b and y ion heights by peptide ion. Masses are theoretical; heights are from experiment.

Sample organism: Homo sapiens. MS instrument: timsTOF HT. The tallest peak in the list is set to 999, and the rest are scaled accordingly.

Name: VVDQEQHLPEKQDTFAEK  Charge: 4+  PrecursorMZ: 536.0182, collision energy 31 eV
276.155 / 357 y(2) | 494.261 / 999 y(4) | 595.309 / 778 y(5) | 710.336 / 492 y(6)
838.394 / 842 y(7) | 966.489 / 635 y(8) | 1192.584 / 421 y(10)

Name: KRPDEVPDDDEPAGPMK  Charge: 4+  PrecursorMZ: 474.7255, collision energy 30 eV
411.727 / 869 b(7)++ | 432.228 / 999 y(4) | 469.241 / 478 b(8)++ | 503.265 / 333 y(5)
584.267 / 565 b(10)++ | 600.317 / 319 y(6) | 626.326 / 376 b(5) | 648.789 / 319 b(11)++
725.394 / 140 b(6) | 937.474 / 251 b(8) | 1052.501 / 241 b(9)

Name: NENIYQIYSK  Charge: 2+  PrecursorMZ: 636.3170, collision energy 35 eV
358.136 / 421 b(3) | 471.220 / 213 b(4) | 510.292 / 292 y(4) | 634.283 / 376 b(5)
638.351 / 404 y(5) | 801.414 / 326 y(6) | 914.498 / 999 y(7) | 1028.541 / 292 y(8)

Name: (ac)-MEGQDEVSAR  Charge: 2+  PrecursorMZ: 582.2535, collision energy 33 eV
333.188 / 799 y(3) | 432.257 / 653 y(4) | 561.299 / 622 y(5) | 676.326 / 884 y(6)
804.385 / 999 y(7) | 861.406 / 200 y(8)

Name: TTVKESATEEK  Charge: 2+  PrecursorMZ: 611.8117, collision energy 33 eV
430.266 / 999 b(4) | 664.315 / 648 y(6) | 793.357 / 856 y(7) | 921.452 / 406 y(8)
947.468 / 680 b(9) | 1020.521 / 461 y(9)

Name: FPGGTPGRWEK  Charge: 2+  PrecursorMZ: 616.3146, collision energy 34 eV
245.128 / 999 b(2) | 276.155 / 739 y(2) | 675.357 / 565 y(5) | 772.410 / 287 y(6)
873.458 / 652 y(7) | 930.479 / 391 y(8) | 987.501 / 547 y(9) | 1084.553 / 686 y(10)

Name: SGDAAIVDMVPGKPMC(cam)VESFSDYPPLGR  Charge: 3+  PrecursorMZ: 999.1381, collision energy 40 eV
402.162 / 648 b(5) | 442.277 / 328 y(4) | 515.246 / 468 b(6) | 539.330 / 827 y(5)
614.314 / 617 b(7) | 634.301 / 359 y(11)++ | 702.393 / 421 y(6) | 729.341 / 242 b(8)
860.382 / 460 b(9) | 904.452 / 375 y(8) | 959.450 / 336 b(10) | 1018.982 / 601 y(18)++
1051.521 / 507 y(9) | 1068.516 / 398 y(19)++ | 1147.510 / 734 b(22)++ | 1191.550 / 523 y(21)++
1229.042 / 999 b(23)++ | 1241.084 / 741 y(22)++

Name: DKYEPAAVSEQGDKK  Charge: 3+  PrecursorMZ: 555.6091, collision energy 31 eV
445.733 / 999 y(8)++ | 536.235 / 232 b(4) | 565.296 / 232 y(11)++ | 575.315 / 339 y(5)
704.325 / 272 b(6) | 704.357 / 397 y(6) | 775.362 / 174 b(7) | 791.389 / 486 y(7)
874.430 / 241 b(8) | 890.458 / 343 y(8) | 961.495 / 268 y(9) | 1129.585 / 375 y(11)

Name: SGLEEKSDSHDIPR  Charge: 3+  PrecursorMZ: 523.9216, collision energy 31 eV
272.172 / 679 y(2) | 385.256 / 523 y(3) | 467.212 / 523 b(9)++ | 500.283 / 697 y(4)
527.767 / 819 y(9)++ | 637.342 / 226 y(5) | 724.374 / 999 y(6) | 741.863 / 424 y(13)++
839.401 / 511 y(7) | 926.433 / 743 y(8)

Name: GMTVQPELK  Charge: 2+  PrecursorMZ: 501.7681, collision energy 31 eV
260.197 / 338 y(2) | 486.292 / 999 y(4) | 614.351 / 462 y(5) | 713.419 / 259 y(6)
814.467 / 287 y(7)